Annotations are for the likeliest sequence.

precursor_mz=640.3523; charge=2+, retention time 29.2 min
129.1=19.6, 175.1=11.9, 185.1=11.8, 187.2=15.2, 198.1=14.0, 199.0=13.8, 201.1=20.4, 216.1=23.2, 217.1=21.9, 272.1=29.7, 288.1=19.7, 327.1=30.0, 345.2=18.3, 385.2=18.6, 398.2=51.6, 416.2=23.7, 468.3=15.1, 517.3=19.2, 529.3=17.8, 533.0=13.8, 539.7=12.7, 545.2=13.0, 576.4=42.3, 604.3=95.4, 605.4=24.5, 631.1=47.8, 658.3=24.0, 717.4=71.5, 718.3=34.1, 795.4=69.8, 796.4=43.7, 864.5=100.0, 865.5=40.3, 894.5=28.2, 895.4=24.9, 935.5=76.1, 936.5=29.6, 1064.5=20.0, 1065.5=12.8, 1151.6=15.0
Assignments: 864.5 is y7, 604.3 is y5, 935.5 is y8, 717.4 is y6, 398.2 is y3-H2O or b5-H2O, 631.1 is p-H2O 2+, 576.4 is y10 2+, 865.5 is y7 iso1, 718.3 is y6 iso1, 327.1 is b4-H2O, 936.5 is y8 iso1, 605.4 is y5 iso1, 658.3 is b7-H2O, 416.2 is y3 or b5, 216.1 is b3, 1064.5 is y9, 129.1 is b2, 517.3 is y4, 345.2 is b4, 468.3 is y8 2+, 1151.6 is y10, 198.1 is b3-H2O, 533.0 is y9 2+, 545.2 is b6-H2O, 1065.5 is y9 iso1
Potential peptides: {"GASEAFISTLRK": "99%"}
Modifications: none; Precursor mass error: -2.5 ppm; Share of listed intensity explained: 71%; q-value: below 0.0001; Observed mass: 1278.690 Da

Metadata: Digested with trypsin. Mass spectrometer Orbitrap Fusion, fragmentation HCD. Expect fragment mass errors of up to 0.5 m/z.